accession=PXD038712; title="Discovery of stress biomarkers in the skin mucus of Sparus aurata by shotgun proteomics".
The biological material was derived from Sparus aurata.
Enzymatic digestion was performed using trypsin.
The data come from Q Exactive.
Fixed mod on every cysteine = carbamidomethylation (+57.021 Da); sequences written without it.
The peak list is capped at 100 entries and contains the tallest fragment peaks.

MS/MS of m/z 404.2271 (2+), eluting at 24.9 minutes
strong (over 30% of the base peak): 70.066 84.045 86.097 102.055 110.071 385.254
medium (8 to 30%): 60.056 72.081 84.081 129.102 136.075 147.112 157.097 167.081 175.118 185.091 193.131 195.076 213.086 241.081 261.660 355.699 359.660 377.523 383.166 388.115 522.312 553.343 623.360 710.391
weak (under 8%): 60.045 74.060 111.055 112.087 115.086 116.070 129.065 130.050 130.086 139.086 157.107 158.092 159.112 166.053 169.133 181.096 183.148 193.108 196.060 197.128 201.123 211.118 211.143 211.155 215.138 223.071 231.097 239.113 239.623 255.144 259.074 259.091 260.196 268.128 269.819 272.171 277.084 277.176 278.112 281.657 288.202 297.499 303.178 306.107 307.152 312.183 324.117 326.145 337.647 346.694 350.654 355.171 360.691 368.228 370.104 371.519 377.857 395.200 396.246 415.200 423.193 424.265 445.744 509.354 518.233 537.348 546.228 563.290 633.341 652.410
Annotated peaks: immonium S (60.045), immonium P (70.066), immonium T (74.060), immonium L/I (86.097), immonium H (110.071), immonium R-NH3 (112.087), y1-H2O (157.107), y1-NH3 (158.092), y1 (175.118), y2 (288.202), HTS internal (326.145), y6-H2O^2 (346.694), y6^2 (355.699), y3-NH3 (368.228), y3 (385.254), a4 (395.200), b4 (423.193), y6 (710.391)
Likeliest peptide: PHTSPLR
ID confidence: uncertain, 50%
Other contenders: HTPSPLR [outside chance, 10%]; something unlisted [uncertain, 40%]
More than one peptide fits the precursor and some of the fragments.